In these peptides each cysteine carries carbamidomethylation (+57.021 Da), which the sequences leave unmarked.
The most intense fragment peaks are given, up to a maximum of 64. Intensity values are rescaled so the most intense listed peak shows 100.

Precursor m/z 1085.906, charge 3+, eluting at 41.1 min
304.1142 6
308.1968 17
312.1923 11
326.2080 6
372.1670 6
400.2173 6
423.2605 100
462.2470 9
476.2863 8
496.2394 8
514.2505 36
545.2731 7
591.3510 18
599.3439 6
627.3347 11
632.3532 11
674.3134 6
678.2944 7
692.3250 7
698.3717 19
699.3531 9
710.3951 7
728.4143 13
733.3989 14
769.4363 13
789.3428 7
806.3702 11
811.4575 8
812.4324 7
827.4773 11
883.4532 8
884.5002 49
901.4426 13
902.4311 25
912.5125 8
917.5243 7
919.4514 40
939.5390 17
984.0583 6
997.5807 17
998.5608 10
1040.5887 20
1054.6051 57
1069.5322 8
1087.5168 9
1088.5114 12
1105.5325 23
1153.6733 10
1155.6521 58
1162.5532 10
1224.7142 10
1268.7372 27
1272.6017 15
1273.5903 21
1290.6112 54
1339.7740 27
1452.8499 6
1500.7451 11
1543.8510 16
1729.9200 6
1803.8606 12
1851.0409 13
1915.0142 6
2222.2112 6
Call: GAIGTYENIWGQPLTSDIAITGIGVHPAPPLP - 99%
Modified residues: none | Formula: C150H231N37O44 | Monoisotopic mass: 3254.6976 Da | Matched intensity: 75% | Bonds covered: 20 of 31 | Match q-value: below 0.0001 | Protein match: Lipoprotein (MXAN_0522, Q1DEY2) | Location: 517-548 | Species: Myxococcus xanthus | Neutral mass: 3254.696 Da
Marked peaks:
304.1142 6 internal TSD
308.1968 17 y3-H2O
312.1923 11 internal PLT
326.2080 6 y3
372.1670 6 internal WGQ
400.2173 6 b5
423.2605 100 y4
462.2470 9 ?
476.2863 8 internal PAPPL
496.2394 8 ?
514.2505 36 internal PLTSD
545.2731 7 b6-H2O
591.3510 18 y6
599.3439 6 ?
627.3347 11 internal PLTSDI
632.3532 11 ?
674.3134 6 b7-H2O
678.2944 7 ?
692.3250 7 b7
698.3717 19 ?
699.3531 9 ?
710.3951 7 ?
728.4143 13 y7
733.3989 14 ?
769.4363 13 ?
789.3428 7 b8-NH3
806.3702 11 b8
811.4575 8 ?
812.4324 7 ?
827.4773 11 y8
883.4532 8 ?
884.5002 49 y9
901.4426 13 b9-H2O
902.4311 25 b9-NH3
912.5125 8 ?
917.5243 7 ?
919.4514 40 b9
939.5390 17 ?
984.0583 6 ?
997.5807 17 y10
998.5608 10 ?
1040.5887 20 ?
1054.6051 57 y11
1069.5322 8 ?
1087.5168 9 b10-H2O
1088.5114 12 b10-NH3
1105.5325 23 b10
1153.6733 10 ?
1155.6521 58 y12
1162.5532 10 b11
1224.7142 10 ?
1268.7372 27 y13
1272.6017 15 b12-H2O
1273.5903 21 b12-NH3
1290.6112 54 b12
1339.7740 27 y14
1452.8499 6 y15
1500.7451 11 b14
1543.8510 16 ?
1729.9200 6 ?
1803.8606 12 b17
1851.0409 13 y19-H2O
1915.0142 6 ?
2222.2112 6 ?

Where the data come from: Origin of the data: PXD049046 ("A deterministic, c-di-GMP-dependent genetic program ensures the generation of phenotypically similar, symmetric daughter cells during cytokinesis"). The biological source of the sample is Myxococcus xanthus. Experimental condition: material: cells; treatment: biotin 100 µM and cephalexin 35 µg/ml; time: 4 h; medium: 1% CTT liquid medium; extract: streptavidin enrichment of biotinylated proteins, on-bead tryptic digest. Proteins were proteolysed with trypsin. The instrument in this experiment was Orbitrap Exploris 480; ions were fragmented by HCD.